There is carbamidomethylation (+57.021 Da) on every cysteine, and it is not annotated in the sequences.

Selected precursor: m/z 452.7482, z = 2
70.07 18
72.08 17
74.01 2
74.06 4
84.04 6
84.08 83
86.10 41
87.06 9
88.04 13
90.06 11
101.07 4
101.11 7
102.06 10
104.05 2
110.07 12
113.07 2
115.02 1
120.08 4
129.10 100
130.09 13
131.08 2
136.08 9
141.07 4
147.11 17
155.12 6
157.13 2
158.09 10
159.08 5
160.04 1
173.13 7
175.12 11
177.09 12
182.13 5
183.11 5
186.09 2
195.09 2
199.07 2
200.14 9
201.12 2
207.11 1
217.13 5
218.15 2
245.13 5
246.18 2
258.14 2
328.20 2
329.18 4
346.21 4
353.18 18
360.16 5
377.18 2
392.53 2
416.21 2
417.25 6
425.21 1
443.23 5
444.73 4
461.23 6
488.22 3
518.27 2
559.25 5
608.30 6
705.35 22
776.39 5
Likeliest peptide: KAPFDQAK
Match confidence: confident, 99%
Mods: none
Molecular formula: C41H65N11O12
Theoretical neutral mass: 903.4814 Da
Matched intensity: 63%
Bond coverage: 7 of 7
Neutral mass: 903.482 Da
Fragment matches:
* 147.11 = y1+
* 218.15 = y2+
* 346.21 = y3+
* 461.23 = y4+
* 608.30 = y5+
* 705.35 = y6+
* 353.18 = y6++
* 776.39 = y7+
* 200.14 = b2+
* 129.10 = y1-H2O+
* 130.09 = y1-NH3+
* 201.12 = y2-NH3+
* 328.20 = y3-H2O+
* 329.18 = y3-NH3+
* 443.23 = y4-H2O+
* 182.13 = b2-H2O+
* 183.11 = b2-NH3+
* 101.11 = a1+
* 360.16 = internal PFD
* 559.25 = internal PFDQA
* 70.07 = immonium P
* 84.04 = immonium Q-NH3
* 84.08 = immonium K-NH3
* 88.04 = immonium D
* 101.07 = immonium Q
* 120.08 = immonium F

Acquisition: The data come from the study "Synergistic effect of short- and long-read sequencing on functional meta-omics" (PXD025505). Recorded for this sample: organism: human gut metagenome; material: feces; clinical group: healthy; extract: protein fraction from sequential DNA/RNA/protein extraction, in-gel tryptic digest. Peptides were generated by digestion with trypsin. Data acquired on Q Exactive HF.